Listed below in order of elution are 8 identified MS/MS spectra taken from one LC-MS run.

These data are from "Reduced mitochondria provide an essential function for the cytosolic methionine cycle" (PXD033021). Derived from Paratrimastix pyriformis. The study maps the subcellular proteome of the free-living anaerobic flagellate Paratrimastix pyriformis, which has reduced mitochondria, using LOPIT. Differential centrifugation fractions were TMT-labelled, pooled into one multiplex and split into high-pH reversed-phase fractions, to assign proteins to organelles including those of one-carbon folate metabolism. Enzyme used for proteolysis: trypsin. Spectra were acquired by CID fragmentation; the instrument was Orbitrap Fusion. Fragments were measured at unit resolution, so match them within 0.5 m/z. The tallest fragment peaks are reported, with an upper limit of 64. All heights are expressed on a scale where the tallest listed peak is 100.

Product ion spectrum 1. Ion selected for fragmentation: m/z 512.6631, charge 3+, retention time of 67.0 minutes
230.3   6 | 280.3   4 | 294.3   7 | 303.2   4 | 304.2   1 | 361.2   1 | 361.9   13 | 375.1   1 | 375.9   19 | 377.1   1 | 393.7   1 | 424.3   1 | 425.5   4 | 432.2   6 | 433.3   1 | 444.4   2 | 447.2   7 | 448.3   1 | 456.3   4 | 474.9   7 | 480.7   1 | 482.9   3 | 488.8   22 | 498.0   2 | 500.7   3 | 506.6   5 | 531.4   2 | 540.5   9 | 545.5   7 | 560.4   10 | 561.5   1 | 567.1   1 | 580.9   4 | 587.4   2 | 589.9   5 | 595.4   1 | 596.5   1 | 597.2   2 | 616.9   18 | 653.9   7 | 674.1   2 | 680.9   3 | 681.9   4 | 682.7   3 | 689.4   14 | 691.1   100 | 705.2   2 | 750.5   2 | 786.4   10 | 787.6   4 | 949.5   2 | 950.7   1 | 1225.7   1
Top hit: [TMT6plex]-K[TMT6plex]YPELAK[TMT6plex]
Confidence: very strong
Chemical formula: C64[13C]12H125N12[15N]3O17
Theoretical neutral mass: 1534.9691 Da
Bond coverage: 6 of 6
Stretches of unproven order: none
Peak identities: 294.3 b1 2+; 375.9 b2 2+; 447.2 y2; 448.3 y2 isotope; 488.8 b4 2+; 506.6 p-H2O 3+; 545.5 b5 2+; 560.4 y3; 561.5 y3 isotope; 580.9 b6 2+; 689.4 y4; 750.5 b2; 786.4 y5; 787.6 y5 isotope; 949.5 y6; 950.7 y6 isotope

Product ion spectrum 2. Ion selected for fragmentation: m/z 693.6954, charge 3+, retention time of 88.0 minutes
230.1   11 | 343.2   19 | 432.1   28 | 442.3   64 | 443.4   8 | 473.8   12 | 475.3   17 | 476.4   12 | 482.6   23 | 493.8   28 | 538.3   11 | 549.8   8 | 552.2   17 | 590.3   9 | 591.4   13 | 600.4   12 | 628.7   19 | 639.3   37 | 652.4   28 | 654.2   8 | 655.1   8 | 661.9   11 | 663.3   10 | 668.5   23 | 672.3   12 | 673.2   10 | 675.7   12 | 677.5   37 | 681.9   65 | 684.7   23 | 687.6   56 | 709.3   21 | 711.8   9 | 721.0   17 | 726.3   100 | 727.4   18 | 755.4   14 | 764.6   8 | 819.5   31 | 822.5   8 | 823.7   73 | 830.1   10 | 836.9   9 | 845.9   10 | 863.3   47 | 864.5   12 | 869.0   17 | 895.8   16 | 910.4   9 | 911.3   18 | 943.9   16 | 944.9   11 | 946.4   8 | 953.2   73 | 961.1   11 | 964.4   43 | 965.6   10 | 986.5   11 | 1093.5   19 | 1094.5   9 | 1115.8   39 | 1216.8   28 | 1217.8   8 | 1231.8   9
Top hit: [TMT6plex]-LVPLGNYETHSSYVDR
Confidence: very strong
Chemical formula: C90[13C]4H144N23[15N]O29
Theoretical neutral mass: 2078.0636 Da
Bond coverage: 13 of 15
Stretches of unproven order: P3-L4, G5-N6
Peak identities: 343.2 b1; 442.3 b2; 443.4 b2 isotope; 473.8 y8-H2O 2+; 482.6 y8 2+; 538.3 y9-H2O 2+; 552.2 y4; 628.7 y10 2+; 639.3 y5; 652.4 b4; 668.5 b10-H2O 2+; 677.5 b10 2+; 687.6 p-H2O 3+; 709.3 y6-NH3 or b5; 721.0 b11 2+; 726.3 y6; 727.4 y6 isotope; 755.4 b12-H2O 2+; 764.6 b12 2+; 819.5 y14 2+; 823.7 b6; 836.9 b13-H2O 2+; 845.9 b13 2+; 863.3 y7; 864.5 y7 isotope; 869.0 y15 2+; 895.8 b14 2+; 946.4 y8-H2O; 953.2 b15 2+; 964.4 y8; 986.5 b7; 1093.5 y9; 1094.5 y9 isotope; 1216.8 b9; 1217.8 b9 isotope

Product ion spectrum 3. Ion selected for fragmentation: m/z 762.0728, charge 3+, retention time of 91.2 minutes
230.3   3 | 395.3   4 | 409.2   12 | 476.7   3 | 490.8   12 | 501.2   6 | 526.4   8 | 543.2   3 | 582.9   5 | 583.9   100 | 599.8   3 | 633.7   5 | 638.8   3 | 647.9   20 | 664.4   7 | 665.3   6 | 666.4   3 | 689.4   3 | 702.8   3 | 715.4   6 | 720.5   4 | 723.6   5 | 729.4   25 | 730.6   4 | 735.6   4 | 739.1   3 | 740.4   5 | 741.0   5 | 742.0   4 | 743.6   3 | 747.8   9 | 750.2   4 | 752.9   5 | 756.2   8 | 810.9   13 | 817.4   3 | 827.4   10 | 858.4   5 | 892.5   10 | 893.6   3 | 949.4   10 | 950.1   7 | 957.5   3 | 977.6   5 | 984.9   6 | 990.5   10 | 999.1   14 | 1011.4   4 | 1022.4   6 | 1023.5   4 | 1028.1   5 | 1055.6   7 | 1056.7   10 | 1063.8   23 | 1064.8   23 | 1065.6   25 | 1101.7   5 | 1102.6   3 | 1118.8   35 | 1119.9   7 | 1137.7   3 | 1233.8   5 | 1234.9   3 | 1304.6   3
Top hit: [TMT6plex]-TK[TMT6plex]EYADQYYYNVLR
Confidence: very strong
Chemical formula: C100[13C]8H160N22[15N]2O30
Theoretical neutral mass: 2283.1941 Da
Bond coverage: 12 of 13
Stretches of unproven order: K2-E3
Peak identities: 409.2 b3 2+; 490.8 b4 2+; 501.2 y4; 526.4 b5 2+; 583.9 b6 2+; 647.9 b7 2+; 664.4 y5; 729.4 b8 2+; 756.2 p-H2O 3+; 810.9 b9 2+; 827.4 y6; 892.5 b10 2+; 949.4 b11 2+; 977.6 y13 2+; 990.5 y7; 999.1 b12 2+; 1055.6 b13 2+; 1118.8 y8; 1119.9 y8 isotope; 1304.6 y10

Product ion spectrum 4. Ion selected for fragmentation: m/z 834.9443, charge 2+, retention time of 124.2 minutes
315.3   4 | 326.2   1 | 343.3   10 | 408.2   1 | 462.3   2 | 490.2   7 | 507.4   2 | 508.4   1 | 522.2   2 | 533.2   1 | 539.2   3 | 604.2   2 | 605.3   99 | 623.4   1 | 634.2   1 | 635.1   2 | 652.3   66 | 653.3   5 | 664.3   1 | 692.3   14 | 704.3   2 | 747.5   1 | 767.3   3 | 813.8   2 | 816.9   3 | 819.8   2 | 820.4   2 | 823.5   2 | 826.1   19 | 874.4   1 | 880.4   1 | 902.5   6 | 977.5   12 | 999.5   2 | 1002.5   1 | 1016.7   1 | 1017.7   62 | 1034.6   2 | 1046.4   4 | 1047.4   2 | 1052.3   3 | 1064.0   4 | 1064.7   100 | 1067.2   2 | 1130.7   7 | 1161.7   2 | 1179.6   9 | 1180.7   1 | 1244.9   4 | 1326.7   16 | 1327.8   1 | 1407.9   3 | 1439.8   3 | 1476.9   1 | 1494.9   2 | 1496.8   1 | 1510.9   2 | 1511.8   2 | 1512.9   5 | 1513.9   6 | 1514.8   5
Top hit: [TMT6plex]-LFDSPIDINYSR
Confidence: very strong
Chemical formula: C73[13C]4H118N17[15N]O23
Theoretical neutral mass: 1667.8722 Da
Bond coverage: 10 of 11
Stretches of unproven order: P5-I6
Peak identities: 315.3 a1; 343.3 b1; 490.2 b2; 522.2 y4-NH3; 539.2 y4; 605.3 b3; 652.3 y5; 653.3 y5 isotope; 692.3 b4; 767.3 y6; 826.1 p-H2O 2+; 902.5 b6; 977.5 y8; 999.5 b7-H2O; 1017.7 b7; 1046.4 y9-H2O; 1047.4 y9-H2O isotope; 1064.7 y9; 1130.7 b8; 1179.6 y10; 1180.7 y10 isotope; 1244.9 b9; 1326.7 y11; 1327.8 y11 isotope; 1407.9 b10; 1494.9 b11

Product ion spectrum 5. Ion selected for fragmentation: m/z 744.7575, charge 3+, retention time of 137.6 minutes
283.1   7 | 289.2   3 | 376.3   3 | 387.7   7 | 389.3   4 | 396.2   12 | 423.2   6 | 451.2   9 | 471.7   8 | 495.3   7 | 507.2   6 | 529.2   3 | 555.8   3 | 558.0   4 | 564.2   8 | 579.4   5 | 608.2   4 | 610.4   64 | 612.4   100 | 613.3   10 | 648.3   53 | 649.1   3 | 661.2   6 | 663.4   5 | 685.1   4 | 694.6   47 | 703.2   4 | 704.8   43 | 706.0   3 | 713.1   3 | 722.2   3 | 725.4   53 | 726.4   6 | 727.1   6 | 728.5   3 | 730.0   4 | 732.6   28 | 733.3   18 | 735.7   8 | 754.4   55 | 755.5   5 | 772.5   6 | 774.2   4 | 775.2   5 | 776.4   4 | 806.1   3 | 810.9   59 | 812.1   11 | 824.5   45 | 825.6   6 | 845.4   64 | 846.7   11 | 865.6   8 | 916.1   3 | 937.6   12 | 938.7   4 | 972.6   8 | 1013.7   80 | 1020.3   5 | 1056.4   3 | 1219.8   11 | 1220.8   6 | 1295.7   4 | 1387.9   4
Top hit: [TMT6plex]-TDEQAAPAPGGALVLPLLGGR
Confidence: strong
Chemical formula: C96[13C]4H167N26[15N]O30
Theoretical neutral mass: 2231.2477 Da
Bond coverage: 10 of 20
Stretches of unproven order: T1-Q4, P7-A8, P9-A12, P16-L17, G19-R21
Peak identities: 289.2 y3; 610.4 y13 2+; 612.4 y6; 613.3 y6 isotope; 648.3 b12 2+; 694.6 y15 2+; 703.2 b4; 704.8 b13 2+; 725.4 y7; 726.4 y7 isotope; 730.0 y16 2+; 754.4 b14 2+; 810.9 b15 2+; 824.5 y8; 825.6 y8 isotope; 845.4 b6; 916.1 b17 2+; 937.6 y9; 938.7 y9 isotope; 972.6 b18 2+; 1013.7 b8; 1219.8 y13; 1220.8 y13 isotope; 1295.7 b12; 1387.9 y15

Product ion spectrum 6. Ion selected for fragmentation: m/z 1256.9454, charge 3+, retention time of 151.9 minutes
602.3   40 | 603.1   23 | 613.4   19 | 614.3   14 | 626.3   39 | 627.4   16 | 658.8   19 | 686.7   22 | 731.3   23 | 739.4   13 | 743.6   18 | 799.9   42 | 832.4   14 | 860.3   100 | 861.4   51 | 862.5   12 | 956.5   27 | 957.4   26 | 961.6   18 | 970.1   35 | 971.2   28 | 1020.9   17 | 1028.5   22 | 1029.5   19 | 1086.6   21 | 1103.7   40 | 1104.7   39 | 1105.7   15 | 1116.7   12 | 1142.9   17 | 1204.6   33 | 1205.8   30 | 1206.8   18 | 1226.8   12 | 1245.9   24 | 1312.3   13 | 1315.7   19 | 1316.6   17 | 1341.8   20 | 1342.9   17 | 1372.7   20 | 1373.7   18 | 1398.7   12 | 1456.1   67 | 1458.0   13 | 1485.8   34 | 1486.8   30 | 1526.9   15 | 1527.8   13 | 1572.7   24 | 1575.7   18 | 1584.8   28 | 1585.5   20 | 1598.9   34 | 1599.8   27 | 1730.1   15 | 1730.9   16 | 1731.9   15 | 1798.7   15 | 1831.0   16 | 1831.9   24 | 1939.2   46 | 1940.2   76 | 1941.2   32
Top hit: [TMT6plex]-AWDEEPASEAGLLMTPEDAANHTFGC[Carbamidomethyl]LPLGALR
Confidence: very strong
Chemical formula: C162[13C]4H255N42[15N]O53S2
Theoretical neutral mass: 3767.8126 Da
Bond coverage: 17 of 32
Stretches of unproven order: A1-D3, P6-A7, S8-A10, P16-A19, A20-N21, G25-C26, P28-R33
Peak identities: 602.3 b3; 626.3 y6; 627.4 y6 isotope; 731.3 b4; 739.4 y7; 832.4 a5; 860.3 b5; 861.4 b5 isotope; 956.5 y9; 970.1 y18 2+; 1020.9 y19 2+; 1028.5 b7; 1103.7 y10; 1142.9 y21 2+; 1204.6 y11; 1205.8 y11 isotope; 1315.7 b10; 1316.6 b10 isotope; 1341.8 y12; 1342.9 y12 isotope; 1372.7 b11; 1373.7 b11 isotope; 1485.8 b12; 1486.8 b12 isotope; 1526.9 y14; 1527.8 y14 isotope; 1572.7 b27 2+; 1598.9 b13; 1599.8 b13 isotope; 1831.0 b15; 1939.2 y18

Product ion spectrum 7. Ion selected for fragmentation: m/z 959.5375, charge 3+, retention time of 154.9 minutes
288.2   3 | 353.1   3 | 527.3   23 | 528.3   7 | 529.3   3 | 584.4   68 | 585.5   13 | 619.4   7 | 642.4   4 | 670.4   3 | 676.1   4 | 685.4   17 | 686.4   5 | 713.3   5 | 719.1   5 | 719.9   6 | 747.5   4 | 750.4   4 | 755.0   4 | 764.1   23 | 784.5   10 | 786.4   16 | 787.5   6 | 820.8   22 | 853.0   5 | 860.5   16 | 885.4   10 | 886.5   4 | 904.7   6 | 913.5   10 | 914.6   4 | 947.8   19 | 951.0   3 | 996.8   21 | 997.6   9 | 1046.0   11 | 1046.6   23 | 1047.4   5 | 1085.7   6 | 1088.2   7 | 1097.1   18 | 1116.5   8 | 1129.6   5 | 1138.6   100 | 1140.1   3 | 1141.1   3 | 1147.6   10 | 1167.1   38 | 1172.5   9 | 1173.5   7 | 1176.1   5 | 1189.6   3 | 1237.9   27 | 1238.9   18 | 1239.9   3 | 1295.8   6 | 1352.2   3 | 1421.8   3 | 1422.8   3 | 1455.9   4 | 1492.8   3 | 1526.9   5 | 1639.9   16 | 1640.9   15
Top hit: [TMT6plex]-LADLAAEGDSPSVALPALAVTTGPAALR
Confidence: very strong
Chemical formula: C124[13C]4H215N32[15N]O41
Theoretical neutral mass: 2875.5858 Da
Bond coverage: 17 of 27
Stretches of unproven order: L1-D3, G8-D9, P11-V13, P16-A17, L18-A19, P24-A26, L27-R28
Peak identities: 288.2 y2; 527.3 y5; 528.3 y5 isotope; 529.3 b3; 584.4 y6; 585.5 y6 isotope; 619.4 y13 2+; 642.4 b4; 676.1 y14 2+; 685.4 y7; 686.4 y7 isotope; 713.3 b5; 755.0 b14-H2O 2+; 764.1 b14 2+; 784.5 b6; 786.4 y8; 787.5 y8 isotope; 820.8 b15 2+; 853.0 y18 2+; 885.4 y9; 886.5 y9 isotope; 904.7 b17 2+; 913.5 b7; 914.6 b7 isotope; 996.8 b19 2+; 1046.0 b20 2+; 1085.7 b9; 1097.1 b21 2+; 1138.6 b22-H2O 2+; 1147.6 b22 2+; 1167.1 b23-H2O 2+; 1172.5 b10; 1173.5 b10 isotope; 1237.9 y13; 1238.9 y13 isotope; 1421.8 y15; 1422.8 y15 isotope; 1455.9 b13; 1639.9 b15; 1640.9 b15 isotope

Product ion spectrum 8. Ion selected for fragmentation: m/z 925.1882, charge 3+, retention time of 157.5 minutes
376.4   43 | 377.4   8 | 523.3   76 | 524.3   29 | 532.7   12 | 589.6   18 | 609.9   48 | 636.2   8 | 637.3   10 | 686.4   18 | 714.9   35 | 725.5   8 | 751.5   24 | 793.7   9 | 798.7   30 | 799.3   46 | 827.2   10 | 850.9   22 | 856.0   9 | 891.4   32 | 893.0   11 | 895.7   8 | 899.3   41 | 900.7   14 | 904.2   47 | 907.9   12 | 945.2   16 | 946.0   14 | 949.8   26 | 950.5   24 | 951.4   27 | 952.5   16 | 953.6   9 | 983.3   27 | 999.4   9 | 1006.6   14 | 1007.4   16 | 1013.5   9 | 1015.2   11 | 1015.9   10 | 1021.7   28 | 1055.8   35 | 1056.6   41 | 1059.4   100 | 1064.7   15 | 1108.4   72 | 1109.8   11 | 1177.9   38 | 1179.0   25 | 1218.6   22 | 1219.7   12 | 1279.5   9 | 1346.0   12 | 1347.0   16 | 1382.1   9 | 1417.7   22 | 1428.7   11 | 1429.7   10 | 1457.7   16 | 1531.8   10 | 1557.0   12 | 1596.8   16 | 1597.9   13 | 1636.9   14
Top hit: [TMT6plex]-LLMVPPALLPAPLPPSSSTSGQQSR
Confidence: strong
Chemical formula: C121[13C]4H210N31[15N]O36S
Theoretical neutral mass: 2772.5411 Da
Bond coverage: 7 of 24
Stretches of unproven order: L1-V4, P5-L8, P10-A11, P12-L13, P15-T19, S20-R25
Peak identities: 609.9 y12 2+; 686.4 b4; 714.9 y14 2+; 799.3 y16 2+; 827.2 b14 2+; 1006.6 y10-H2O or b18 2+; 1056.6 b19 2+; 1064.7 b8; 1177.9 b9; 1179.0 b9 isotope; 1218.6 y12; 1219.7 y12 isotope; 1346.0 b11; 1428.7 y14; 1429.7 y14 isotope; 1596.8 y16; 1597.9 y16 isotope